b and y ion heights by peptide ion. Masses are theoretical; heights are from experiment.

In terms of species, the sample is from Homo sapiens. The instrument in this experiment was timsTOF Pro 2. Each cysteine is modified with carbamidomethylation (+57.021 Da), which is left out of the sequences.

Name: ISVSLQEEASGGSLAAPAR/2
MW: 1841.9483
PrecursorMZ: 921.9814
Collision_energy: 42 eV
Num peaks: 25
343.209 999 y3
387.224 373 b4
414.246 908 y4
485.283 696 y5
500.308 626 b5
598.367 394 y6
628.366 363 b6
685.399 101 y7
742.421 585 y8
757.409 232 b7
799.442 101 y9
886.452 111 b8
886.474 504 y10
957.489 908 b9
957.511 616 y11
1044.521 414 b10
1086.554 222 y12
1101.542 434 b11
1158.564 121 b12
1215.596 525 y13
1343.655 585 y14
1358.680 757 b14
1456.739 323 y15
1500.754 101 b16
1543.771 101 y16

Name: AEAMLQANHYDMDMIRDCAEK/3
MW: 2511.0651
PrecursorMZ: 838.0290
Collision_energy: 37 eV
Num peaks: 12
272.124 480 b3
403.165 739 b4
634.775 106 y10++
715.344 442 b7
842.350 999 y13++
1003.432 365 b17++
1055.461 96 y17++
1156.500 288 y19++
1183.487 259 b20++
1244.536 106 b11
1383.570 682 y11
1546.633 269 y12

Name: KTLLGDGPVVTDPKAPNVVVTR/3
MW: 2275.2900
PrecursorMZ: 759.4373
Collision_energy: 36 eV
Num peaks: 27
230.150 405 b2
343.234 228 b3
428.256 150 y8++
456.318 133 b4
474.303 289 y4
540.830 999 y10++
541.316 139 b11++
573.372 289 y5
598.343 216 y11++
628.366 266 b6
648.867 139 y12++
685.388 328 b7
687.415 172 y6
746.922 200 b15++
784.468 389 y7
824.973 244 y16++
855.505 233 y8
881.509 239 b9
910.997 183 y18++
967.539 133 y19++
980.578 144 b10
1024.081 311 y20++
1074.605 366 y21++
1080.652 244 y10
1081.625 444 b11
1196.652 316 b12
1296.727 61 y12

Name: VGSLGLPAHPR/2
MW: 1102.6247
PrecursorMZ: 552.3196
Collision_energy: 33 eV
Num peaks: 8
409.231 493 y3
414.235 370 b5
480.268 794 y4
577.320 999 y5
690.405 534 y6
747.426 821 y7
947.542 575 y9
1004.564 150 y10

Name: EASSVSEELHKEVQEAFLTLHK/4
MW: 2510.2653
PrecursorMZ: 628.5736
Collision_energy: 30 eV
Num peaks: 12
379.732 905 y6++
397.256 780 y3
498.303 156 y4
611.388 578 y5
657.856 250 y11++
758.456 219 y6
790.433 406 y13++
829.493 780 y7
846.975 359 y14++
958.536 890 y8
1019.534 999 y17++
1314.705 531 y11

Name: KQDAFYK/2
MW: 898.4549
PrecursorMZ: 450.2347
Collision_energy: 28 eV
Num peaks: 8
257.161 190 b2
310.176 528 y2
457.245 396 y3
528.282 322 y4
590.293 999 b5
643.309 553 y5
753.357 454 b6
771.367 223 y6

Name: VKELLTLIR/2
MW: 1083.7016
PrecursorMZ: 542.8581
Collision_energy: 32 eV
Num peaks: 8
357.213 164 b3
401.287 263 y3
502.335 315 y4
583.381 263 b5
615.419 532 y5
728.503 205 y6
857.545 999 y7
985.640 263 y8

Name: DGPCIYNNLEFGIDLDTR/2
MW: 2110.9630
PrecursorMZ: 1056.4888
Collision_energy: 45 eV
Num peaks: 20
276.167 220 y2
391.194 529 y3
430.139 147 b4
504.278 852 y4
543.223 852 b5
619.305 999 y5
789.410 411 y7
820.329 573 b7
936.479 147 y8
1047.456 162 b9
1065.521 573 y9
1176.499 588 b10
1178.605 411 y10
1292.648 162 y11
1323.567 367 b11
1380.589 382 b12
1406.691 162 y12
1493.673 838 b13
1569.754 838 y13
1682.838 367 y14

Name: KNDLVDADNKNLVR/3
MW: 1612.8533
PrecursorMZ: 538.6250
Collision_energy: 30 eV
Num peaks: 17
358.172 147 b3
372.230 881 y6++
387.271 426 y3
465.262 661 y8++
471.256 646 b4
501.314 984 y4
570.325 808 b5
572.309 691 y10++
629.409 852 y5
685.352 720 b6
743.452 147 y6
858.479 500 y7
871.416 147 b8
929.516 999 y8
1044.543 323 y9
1143.612 573 y10
1256.696 940 y11

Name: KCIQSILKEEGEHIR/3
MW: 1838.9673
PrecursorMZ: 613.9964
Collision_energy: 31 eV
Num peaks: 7
425.262 542 y3
499.257 485 y8++
611.326 357 y5
617.308 143 b5
730.392 999 b6
856.443 171 y14++
869.411 171 y7

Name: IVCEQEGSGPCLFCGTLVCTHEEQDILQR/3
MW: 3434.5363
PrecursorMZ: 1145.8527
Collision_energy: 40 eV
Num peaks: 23
373.190 519 b3
416.262 392 y3
502.233 582 b4
630.292 341 b5
714.830 303 y11++
759.334 177 b6
772.431 126 y6
816.356 405 b7
899.941 569 y15++
901.474 126 y7
903.388 721 b8
979.957 607 y16++
1053.491 139 y17++
1238.574 658 y20++
1267.085 278 y21++
1268.623 999 y10
1310.601 139 y22++
1330.577 164 b12
1339.112 278 y23++
1403.633 329 y24++
1467.663 278 y25++
1477.645 126 b13
1612.199 139 y27++